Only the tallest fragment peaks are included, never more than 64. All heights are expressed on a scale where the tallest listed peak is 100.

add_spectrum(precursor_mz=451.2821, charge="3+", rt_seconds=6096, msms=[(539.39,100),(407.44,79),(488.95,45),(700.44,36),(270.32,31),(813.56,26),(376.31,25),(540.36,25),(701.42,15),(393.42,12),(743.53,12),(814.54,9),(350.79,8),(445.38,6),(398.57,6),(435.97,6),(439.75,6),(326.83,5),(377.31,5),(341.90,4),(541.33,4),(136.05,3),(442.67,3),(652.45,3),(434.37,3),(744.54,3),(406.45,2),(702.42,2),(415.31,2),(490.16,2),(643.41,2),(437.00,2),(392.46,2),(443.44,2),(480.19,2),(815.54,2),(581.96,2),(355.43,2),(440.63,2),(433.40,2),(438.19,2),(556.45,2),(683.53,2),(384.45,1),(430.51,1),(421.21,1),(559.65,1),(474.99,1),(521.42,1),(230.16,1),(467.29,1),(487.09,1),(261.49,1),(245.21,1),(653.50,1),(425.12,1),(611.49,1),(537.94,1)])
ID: [+229.1629]-LVNSGIYK[+229.1629] 99%
Chemical formula: C57[13C]8H108N12[15N]2O16
Error: -2.4 ppm
Share of listed intensity explained: 81%
Backbone bonds with an ion: 3 of 7
Protein: Anoctamin-6 (ANO6, Q4KMQ2)
Residues: 235-242
Organism: Homo sapiens
Measured neutral mass: 1350.824 Da
Order not shown by the fragments: L1-G5
Peak assignments:
136.05 imm. Y
270.32 y2^2+
326.83 y3^2+
341.90 b5-H2O^2+
350.79 b5^2+
376.31 y1
377.31 y1 M+1
407.44 b6^2+
445.38 parent-H2O^3+
488.95 b7^2+
539.39 y2
540.36 y2 M+1
652.45 y3
653.50 y3 M+1
700.44 b5
701.42 b5 M+1
813.56 b6
814.54 b6 M+1

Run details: Biological source: Homo sapiens. The peptides come from proteins digested with trypsin. The peptide ions were fragmented by CID; the mass spectrometer was Orbitrap Fusion. MS2 resolution: low (0.5 m/z tolerance).